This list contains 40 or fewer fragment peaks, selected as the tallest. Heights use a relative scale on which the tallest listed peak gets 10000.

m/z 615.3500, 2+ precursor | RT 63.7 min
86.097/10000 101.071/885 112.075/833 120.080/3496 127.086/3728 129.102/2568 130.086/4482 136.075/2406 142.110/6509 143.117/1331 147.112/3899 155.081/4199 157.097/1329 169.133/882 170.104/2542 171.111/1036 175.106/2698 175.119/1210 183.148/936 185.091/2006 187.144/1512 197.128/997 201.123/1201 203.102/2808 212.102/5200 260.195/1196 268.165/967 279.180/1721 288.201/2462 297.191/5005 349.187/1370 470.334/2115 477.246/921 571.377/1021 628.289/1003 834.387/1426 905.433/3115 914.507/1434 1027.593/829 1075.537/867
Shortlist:
* TTLDIDTPILK: near certain, 99%
Elemental formula: C55H96N12O19
Precursor mass error: -4.9 ppm
Cleavages seen: 6 of 10
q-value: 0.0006
Protein match: Uncharacterized protein (NITMOv2_3206, A0A0K2GF68)
Protein's organism: Nitrospira moscoviensis
Observed mass: 1228.685 Da
Interpreted peaks: 86.097 -> imm. L/I, 130.086 -> y1-NH3, 147.112 -> y1, 203.102 -> b2, 175.106 -> a2, 129.102 -> y1-H2O, 470.334 -> y4, 185.091 -> b2-H2O, 914.507 -> y8, 260.195 -> y2, 571.377 -> y5, 1027.593 -> y9
Likely also present: GPGIADIEQAMK, 2+, precursor 615.31. Ions: 155.081 -> b2, 212.102 -> b3, 349.187 -> y3, 477.246 -> y4, 905.433 -> y8, 1075.537 -> y10

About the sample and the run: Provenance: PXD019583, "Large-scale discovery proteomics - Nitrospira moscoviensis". The sample originates from Nitrospira moscoviensis. Conditions of this sample: run type: fraction series; strain: M-1; genome: NZ_CP011801.1; material: cells; medium: NOB mineral salts medium with nitrite; setting: membrane bioreactor, steady state; extract: soluble protein fraction, high pH reversed-phase fractionated; fraction: high pH fraction 3. The digest was prepared with trypsin. Instrument for these spectra: Q Exactive.